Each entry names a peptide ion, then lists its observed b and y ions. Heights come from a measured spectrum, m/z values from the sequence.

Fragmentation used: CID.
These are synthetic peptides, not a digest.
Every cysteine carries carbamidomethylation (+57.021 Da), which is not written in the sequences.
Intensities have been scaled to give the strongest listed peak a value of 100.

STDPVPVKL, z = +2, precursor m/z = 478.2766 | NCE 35
189.087 20 b2
260.197 31 y2
278.197 1 y5²⁺
304.114 28 b3
326.723 7 y6²⁺
359.265 2 y3
384.237 24 y7²⁺
401.167 4 b4
412.729 7 b8²⁺
434.761 2 y8²⁺
456.318 100 y4
500.235 62 b5
555.386 3 y5
597.288 1 b6
652.439 87 y6
696.356 39 b7
767.466 72 y7
824.451 13 b8
868.514 1 y8

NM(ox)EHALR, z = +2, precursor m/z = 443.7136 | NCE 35
175.119 15 y1
248.653 7 y4²⁺
262.086 38 b2
264.597 1 b4²⁺
288.203 21 y2
300.116 1 b5²⁺
313.174 5 y5²⁺
359.240 50 y3
386.692 50 y6²⁺
391.128 11 b3
496.299 57 y4
528.187 13 b4
599.224 12 b5
625.342 100 y5
712.308 22 b6
772.377 1 y6

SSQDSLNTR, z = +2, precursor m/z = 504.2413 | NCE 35
175.071 26 b2
175.119 26 y1
252.150 2 y4²⁺
276.167 14 y2
303.130 46 b3
353.180 2 y6²⁺
390.210 41 y3
417.209 100 y7²⁺
418.157 41 b4
460.725 15 y8²⁺
590.326 35 y5
618.273 11 b6
705.353 77 y6
732.316 21 b7
833.364 18 b8
833.411 18 y7
920.443 1 y8

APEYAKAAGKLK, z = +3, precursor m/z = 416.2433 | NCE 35
130.602 1 y2²⁺
147.113 1 y1
169.097 15 b2
223.160 1 y4²⁺
258.679 2 y5²⁺
260.197 1 y2
294.197 17 y6²⁺
298.140 7 b3
330.671 7 b6²⁺
358.245 3 y7²⁺
366.190 7 b7²⁺
388.292 2 y3
401.708 8 b8²⁺
430.219 1 b9²⁺
445.313 13 y4
461.203 4 b4
475.295 28 y9²⁺
494.267 3 b10²⁺
516.350 12 y5
532.240 8 b5
539.816 100 y10²⁺
550.809 6 b11²⁺
587.388 9 y6
588.343 76 y11²⁺
660.335 9 b6
715.482 1 y7
731.372 1 b7
786.520 1 y8
802.409 1 b8
859.431 1 b9
949.583 1 y9
987.526 1 b10

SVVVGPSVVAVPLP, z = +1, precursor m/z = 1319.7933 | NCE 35
385.245 1 b4
425.276 1 y4
442.266 1 b5
539.319 3 b6
595.381 1 y6
626.351 1 b7
725.419 4 b8
824.488 7 b9
878.535 3 y9
895.525 25 b10
935.556 4 y10
994.593 100 b11
1034.625 3 y11
1091.646 3 b12
1133.693 1 y12
1204.730 41 b13